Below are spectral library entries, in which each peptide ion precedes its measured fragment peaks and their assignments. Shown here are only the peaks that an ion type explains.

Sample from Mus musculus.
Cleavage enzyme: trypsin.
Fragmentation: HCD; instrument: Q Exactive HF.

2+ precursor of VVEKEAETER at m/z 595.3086
158.093,12 <y1-17>
171.149,100 <a2>
175.119,45 <y1>
199.144,44 <b2>
201.124,13 <internal VE-28>
229.119,9 <internal VE>
231.098,3 <internal ET>
240.135,65 <internal EK-18>
258.145,9 <internal EK>
286.152,3 <y2-18>
304.162,8 <y2>
369.178,11 <internal EKE-18>
387.187,3 <internal EKE>
405.210,25 <y3>
423.205,5 <y7-17^2>
431.717,5 <y7^2>
486.256,2 <internal VEKE>
487.233,4 <y8-18^2>
496.241,4 <y8^2>
516.244,4 <y4-18>
534.252,17 <y4>
567.316,5 <b5-18>
605.290,78 <y5>
716.322,18 <y6-18>
734.333,94 <y6>
862.428,55 <y7>
973.459,17 <y8-18>
991.471,88 <y8>
1090.538,6 <y9>
Reliability: secure